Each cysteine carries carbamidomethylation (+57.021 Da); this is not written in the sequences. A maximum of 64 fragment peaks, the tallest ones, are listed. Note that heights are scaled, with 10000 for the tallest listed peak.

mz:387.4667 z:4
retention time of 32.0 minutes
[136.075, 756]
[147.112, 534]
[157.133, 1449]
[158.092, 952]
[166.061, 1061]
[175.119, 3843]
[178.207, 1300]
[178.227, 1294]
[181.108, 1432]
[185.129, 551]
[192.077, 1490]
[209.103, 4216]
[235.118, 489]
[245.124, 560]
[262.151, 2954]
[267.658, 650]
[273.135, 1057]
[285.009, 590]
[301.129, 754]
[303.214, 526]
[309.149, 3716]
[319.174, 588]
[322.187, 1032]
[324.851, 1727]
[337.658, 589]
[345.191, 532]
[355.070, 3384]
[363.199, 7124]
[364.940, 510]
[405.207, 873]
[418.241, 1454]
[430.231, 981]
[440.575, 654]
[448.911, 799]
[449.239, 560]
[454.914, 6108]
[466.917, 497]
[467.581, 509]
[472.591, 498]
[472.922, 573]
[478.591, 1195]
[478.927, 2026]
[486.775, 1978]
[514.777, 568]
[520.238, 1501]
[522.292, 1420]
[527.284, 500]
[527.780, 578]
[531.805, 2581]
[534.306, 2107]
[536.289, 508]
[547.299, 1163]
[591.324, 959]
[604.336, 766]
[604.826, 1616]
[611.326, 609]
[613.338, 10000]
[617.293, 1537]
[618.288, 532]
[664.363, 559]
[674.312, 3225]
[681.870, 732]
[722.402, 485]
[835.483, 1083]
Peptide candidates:
* LAHYNKRSTITSR: 99%
Modifications: none
Precursor mass error: +0.1 ppm
Backbone bonds with an ion: 9 of 12
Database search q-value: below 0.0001
Order not shown by the fragments: N5-R7, S8-T9
Peak labels: 136.075 = immonium Y | 157.133 = a_2 | 158.092 = y_1-NH3 | 175.119 = y_1 | 181.108 = int AH-CO | 185.129 = b_2 | 209.103 = int AH | 245.124 = y_2-NH3 | 262.151 = y_2 | 273.135 = int HY-CO | 301.129 = int HY | 322.187 = b_3 | 345.191 = y_3-H2O | 363.199 = y_3 | 454.914 = y_11+++ | 478.591 = y_12+++ | 478.927 = y_12+++ 13C | 527.284 = b_9-H2O++ | 527.780 = b_9-NH3++ | 531.805 = y_9++ | 536.289 = b_9++ | 604.336 = y_10-H2O++ | 604.826 = y_10-NH3++ | 613.338 = y_10++ | 664.363 = y_6 | 681.870 = y_11++

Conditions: organism=Homo sapiens. Sample conditions: strain: HEK293T; material: cells; genotype: mysterin wild type overexpression; extract: K-ε-GG ubiquitin remnant peptide enrichment. Cleaved with trypsin. Spectra were acquired by HCD fragmentation; the instrument was Orbitrap Fusion Lumos.